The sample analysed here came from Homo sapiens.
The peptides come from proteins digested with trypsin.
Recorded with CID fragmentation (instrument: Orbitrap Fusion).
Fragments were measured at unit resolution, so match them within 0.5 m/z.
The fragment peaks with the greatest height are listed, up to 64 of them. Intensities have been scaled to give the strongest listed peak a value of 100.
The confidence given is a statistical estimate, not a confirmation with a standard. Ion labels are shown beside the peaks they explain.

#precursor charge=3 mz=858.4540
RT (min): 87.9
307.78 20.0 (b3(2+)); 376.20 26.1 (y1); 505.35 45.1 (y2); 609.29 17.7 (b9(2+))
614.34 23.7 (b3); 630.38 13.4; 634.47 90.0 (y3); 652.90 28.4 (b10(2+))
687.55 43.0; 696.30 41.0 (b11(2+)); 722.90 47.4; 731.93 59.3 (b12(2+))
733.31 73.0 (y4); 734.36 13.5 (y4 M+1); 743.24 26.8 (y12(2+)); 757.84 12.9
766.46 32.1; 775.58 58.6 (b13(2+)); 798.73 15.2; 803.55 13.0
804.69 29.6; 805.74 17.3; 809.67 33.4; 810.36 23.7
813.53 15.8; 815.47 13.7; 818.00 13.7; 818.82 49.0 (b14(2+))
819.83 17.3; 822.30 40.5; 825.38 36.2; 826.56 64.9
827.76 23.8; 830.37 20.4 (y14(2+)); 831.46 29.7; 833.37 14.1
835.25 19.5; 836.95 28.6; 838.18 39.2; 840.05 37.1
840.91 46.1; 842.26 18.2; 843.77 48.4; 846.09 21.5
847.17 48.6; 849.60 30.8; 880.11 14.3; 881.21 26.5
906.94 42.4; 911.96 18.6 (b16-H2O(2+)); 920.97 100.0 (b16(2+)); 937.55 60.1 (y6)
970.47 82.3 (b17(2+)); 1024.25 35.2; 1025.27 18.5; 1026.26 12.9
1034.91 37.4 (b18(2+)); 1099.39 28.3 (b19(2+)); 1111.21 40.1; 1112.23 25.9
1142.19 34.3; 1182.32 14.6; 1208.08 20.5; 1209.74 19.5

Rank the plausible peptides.
(tmt)-RLDSITSSQSSASSGFVEEK(tmt), 0.99

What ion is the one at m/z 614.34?
m/z 614.34, ion b3, the first 3 residues (RLD), charge 1+.

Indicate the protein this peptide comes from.
Vascular endothelial growth factor receptor 2 (KDR, P35968), residues 962 to 981.

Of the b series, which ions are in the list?
b3, b9, b10, b11, b12, b13, b14, b16, b17, b18 and b19.

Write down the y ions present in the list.
y1, y2, y3, y4, y6, y12 and y14.